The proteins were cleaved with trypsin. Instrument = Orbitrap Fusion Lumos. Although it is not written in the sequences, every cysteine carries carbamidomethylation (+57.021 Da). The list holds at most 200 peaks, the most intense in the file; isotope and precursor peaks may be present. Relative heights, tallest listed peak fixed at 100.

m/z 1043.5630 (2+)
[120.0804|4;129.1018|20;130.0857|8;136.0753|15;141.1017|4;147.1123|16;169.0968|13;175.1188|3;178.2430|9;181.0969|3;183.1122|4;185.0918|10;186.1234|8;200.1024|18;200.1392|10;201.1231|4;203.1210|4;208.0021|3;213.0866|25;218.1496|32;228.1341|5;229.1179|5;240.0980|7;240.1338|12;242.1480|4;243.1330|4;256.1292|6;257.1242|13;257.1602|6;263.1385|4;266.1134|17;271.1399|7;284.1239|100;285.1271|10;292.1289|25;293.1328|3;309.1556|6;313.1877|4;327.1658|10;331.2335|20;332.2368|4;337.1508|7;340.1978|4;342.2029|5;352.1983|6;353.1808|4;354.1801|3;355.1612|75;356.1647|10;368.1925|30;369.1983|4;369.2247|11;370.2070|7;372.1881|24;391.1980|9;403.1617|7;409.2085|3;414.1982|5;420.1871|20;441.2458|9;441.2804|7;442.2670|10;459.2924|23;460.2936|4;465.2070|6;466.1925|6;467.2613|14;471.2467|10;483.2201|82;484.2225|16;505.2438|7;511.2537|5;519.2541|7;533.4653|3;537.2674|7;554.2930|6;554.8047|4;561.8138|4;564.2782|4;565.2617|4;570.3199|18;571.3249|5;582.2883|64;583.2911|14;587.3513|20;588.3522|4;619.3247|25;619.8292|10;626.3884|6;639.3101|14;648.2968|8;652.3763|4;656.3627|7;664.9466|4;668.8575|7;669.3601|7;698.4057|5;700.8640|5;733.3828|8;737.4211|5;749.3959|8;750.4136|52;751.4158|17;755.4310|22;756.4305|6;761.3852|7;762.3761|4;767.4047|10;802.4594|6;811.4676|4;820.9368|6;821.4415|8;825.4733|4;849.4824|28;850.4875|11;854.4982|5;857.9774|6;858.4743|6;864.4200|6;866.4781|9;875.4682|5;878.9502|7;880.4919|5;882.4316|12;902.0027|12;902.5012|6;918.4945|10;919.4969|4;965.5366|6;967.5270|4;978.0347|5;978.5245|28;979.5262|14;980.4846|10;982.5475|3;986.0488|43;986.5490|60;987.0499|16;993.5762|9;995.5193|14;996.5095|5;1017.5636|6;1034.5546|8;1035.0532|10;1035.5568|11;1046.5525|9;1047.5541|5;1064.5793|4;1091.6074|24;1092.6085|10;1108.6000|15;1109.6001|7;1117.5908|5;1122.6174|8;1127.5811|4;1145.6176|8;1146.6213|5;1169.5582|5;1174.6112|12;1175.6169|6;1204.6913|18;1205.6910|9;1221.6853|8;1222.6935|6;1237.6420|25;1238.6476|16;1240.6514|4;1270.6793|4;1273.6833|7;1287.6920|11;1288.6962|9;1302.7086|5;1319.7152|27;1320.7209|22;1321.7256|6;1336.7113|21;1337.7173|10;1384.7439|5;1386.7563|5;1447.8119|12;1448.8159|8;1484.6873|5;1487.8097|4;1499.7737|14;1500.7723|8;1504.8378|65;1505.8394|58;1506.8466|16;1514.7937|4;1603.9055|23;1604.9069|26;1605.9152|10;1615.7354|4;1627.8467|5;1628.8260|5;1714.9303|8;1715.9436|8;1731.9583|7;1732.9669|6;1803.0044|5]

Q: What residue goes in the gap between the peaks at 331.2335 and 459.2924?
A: Peak-to-peak difference 128.0589; matches glutamine (Q), residue mass 128.0586.

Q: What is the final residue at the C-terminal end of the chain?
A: Lysine, K.

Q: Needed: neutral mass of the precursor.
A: Multiplying (m/z − 1.00728) by 2 gives a neutral mass of 2085.111 Da.

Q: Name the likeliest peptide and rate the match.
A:
  DPAAQVGKDLLEVYQQIAK (near certain)

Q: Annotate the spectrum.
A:
- 129.1018: y(1)-H2O
- 130.0857: y(1)-NH3
- 136.0753: immonium Y
- 141.1017: internal-PA-CO
- 147.1123: y(1)
- 169.0968: internal-PA
- 185.0918: a(2)
- 186.1234: internal-GK
- 200.1024: internal-AQ
- 200.1392: y(2)-H2O
- 201.1231: y(2)-NH3
- 213.0866: b(2)
- 218.1496: y(2)
- 228.1341: internal-QV
- 229.1179: internal-DL
- 240.1338: internal-PAA
- 242.1480: internal-QI
- 243.1330: internal-LE
- 256.1292: a(3)
- 257.1242: internal-QQ
- 263.1385: internal-VY
- 266.1134: b(3)-H2O
- 271.1399: internal-AAQ
- 284.1239: b(3)
- 285.1271: b(3) M+1
- 292.1289: internal-YQ
- 293.1328: internal-YQ M+1
- 313.1877: internal-QIA
- 327.1658: a(4)
- 331.2335: y(3)
- 332.2368: y(3) M+1
- 337.1508: b(4)-H2O
- 342.2029: internal-DLL
- 355.1612: b(4)
- 356.1647: b(4) M+1
- 368.1925: internal-PAAQ
- 369.1983: internal-PAAQ M+1
- 370.2070: internal-QQI
- 391.1980: internal-VYQ
- 420.1871: internal-YQQ
- 441.2458: internal-QQIA
- 441.2804: y(4)-H2O
- 442.2670: y(4)-NH3
- 459.2924: y(4)
- 460.2936: y(4) M+1
- 465.2070: b(5)-H2O
- 466.1925: b(5)-NH3
- 467.2613: internal-PAAQV
- 471.2467: internal-DLLE
- 483.2201: b(5)
- 484.2225: b(5) M+1
- 519.2541: internal-VYQQ
- 554.2930: a(6)
- 554.8047: b(11)^2+
- 564.2782: b(6)-H2O
- 565.2617: b(6)-NH3
- 570.3199: y(5)-NH3
- 571.3249: y(5)-NH3 M+1
- 582.2883: b(6)
- 583.2911: b(6) M+1
- 587.3513: y(5)
- 588.3522: y(5) M+1
- 619.3247: b(12)^2+
- 619.8292: b(12)^2+ M+1
- 639.3101: b(7)
- 668.8575: b(13)^2+
- 669.3601: b(13)^2+ M+1
- 733.3828: y(6)-NH3
- 749.3959: b(8)-H2O
- 750.4136: y(6)
- 751.4158: y(6) M+1
- 767.4047: b(8)
- 802.4594: y(14)^2+
- 849.4824: y(7)
- 850.4875: y(7) M+1
- 857.9774: y(15)-NH3^2+
- 858.4743: y(15)-NH3^2+ M+1
- 864.4200: b(9)-H2O
- 866.4781: y(15)^2+
- 882.4316: b(9)
- 902.0027: y(16)^2+
- 902.5012: y(16)^2+ M+1
- 967.5270: a(10)
- 978.5245: y(8)
- 979.5262: y(8) M+1
- 986.0488: y(18)^2+
- 986.5490: y(18)^2+ M+1
- 987.0499: y(18)^2+ M+2
- 995.5193: b(10)
- 1034.5546: prec-H2O^2+
- 1035.0532: prec-H2O^2+ M+1
- 1035.5568: prec-H2O^2+ M+2
- 1091.6074: y(9)
- 1092.6085: y(9) M+1
- 1108.6000: b(11)
- 1109.6001: b(11) M+1
- 1204.6913: y(10)
- 1205.6910: y(10) M+1
- 1237.6420: b(12)
- 1238.6476: b(12) M+1
- 1319.7152: y(11)
- 1320.7209: y(11) M+1
- 1321.7256: y(11) M+2
- 1336.7113: b(13)
- 1337.7173: b(13) M+1
- 1447.8119: y(12)
- 1448.8159: y(12) M+1
- 1487.8097: y(13)-NH3
- 1499.7737: b(14)
- 1500.7723: b(14) M+1
- 1504.8378: y(13)
- 1505.8394: y(13) M+1
- 1506.8466: y(13) M+2
- 1603.9055: y(14)
- 1604.9069: y(14) M+1
- 1605.9152: y(14) M+2
- 1714.9303: y(15)-NH3
- 1715.9436: y(15)-NH3 M+1
- 1731.9583: y(15)
- 1732.9669: y(15) M+1
- 1803.0044: y(16)

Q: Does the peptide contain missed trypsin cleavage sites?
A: 1 altogether: after K8.

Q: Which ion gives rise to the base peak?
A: The signal at m/z 284.1239 corresponds to b(3), namely the first 3 residues (DPA), charge 1+.

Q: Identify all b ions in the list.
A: b2, b3, b4, b5, b6, b7, b8, b9, b10, b11, b12, b13 and b14.

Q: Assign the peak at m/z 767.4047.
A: For m/z 767.4047, the assignment is b(8): the first 8 residues (DPAAQVGK), charge 1+.